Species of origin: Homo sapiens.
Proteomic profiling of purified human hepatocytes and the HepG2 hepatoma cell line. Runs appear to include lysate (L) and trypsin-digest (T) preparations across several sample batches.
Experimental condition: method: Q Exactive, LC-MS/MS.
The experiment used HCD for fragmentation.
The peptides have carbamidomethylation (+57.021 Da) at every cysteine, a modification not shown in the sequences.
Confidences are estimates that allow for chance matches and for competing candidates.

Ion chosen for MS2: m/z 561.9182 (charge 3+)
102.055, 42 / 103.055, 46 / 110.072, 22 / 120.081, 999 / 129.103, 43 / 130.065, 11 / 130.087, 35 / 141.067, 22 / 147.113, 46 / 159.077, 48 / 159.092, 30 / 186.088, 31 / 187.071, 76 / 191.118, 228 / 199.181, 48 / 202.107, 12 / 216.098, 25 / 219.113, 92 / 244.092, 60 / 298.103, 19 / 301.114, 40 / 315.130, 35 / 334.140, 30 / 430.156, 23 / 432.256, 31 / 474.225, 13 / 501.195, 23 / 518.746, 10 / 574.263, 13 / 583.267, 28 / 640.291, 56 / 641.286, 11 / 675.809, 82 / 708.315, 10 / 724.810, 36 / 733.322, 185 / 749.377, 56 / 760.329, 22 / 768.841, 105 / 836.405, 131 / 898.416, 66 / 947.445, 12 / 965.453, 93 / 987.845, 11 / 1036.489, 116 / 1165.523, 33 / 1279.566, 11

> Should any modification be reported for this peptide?
No, none.

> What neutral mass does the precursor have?
1682.733 Da, the result of (m/z minus 1.00728) times 3.

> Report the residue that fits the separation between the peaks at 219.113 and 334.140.
Observed 115.027, residue mass 115.027, matched to aspartate (D).

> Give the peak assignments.
147.11 (y1) | 432.26 (y3) | 749.38 (y5) | 836.41 (y6) | 965.45 (y7) | 1036.49 (y8) | 518.75 (y8 2+) | 1165.52 (y9) | 583.27 (y9 2+) | 1279.57 (y10) | 640.29 (y10 2+) | 675.81 (y11 2+) | 733.32 (y12 2+) | 768.84 (y13 2+) | 219.11 (b2) | 334.14 (b3) | 129.10 (y1-H2O) | 130.09 (y1-NH3) | 947.45 (y7-H2O) | 474.23 (y7-H2O 2+) | 574.26 (y9-H2O 2+) | 724.81 (y12-NH3 2+) | 191.12 (a2) | 159.08 (internal AD-CO) | 186.09 (internal AN) | 187.07 (internal AD) | 216.10 (internal NE-CO) | 244.09 (internal NE) | 301.11 (internal DAN) | 315.13 (internal ANE) | 430.16 (internal DANE) | 102.06 (immonium E) | 120.08 (immonium F) | 159.09 (immonium W)

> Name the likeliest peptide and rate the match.
FADANEAESWMREK, 0.99

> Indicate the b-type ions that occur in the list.
b2 and b3.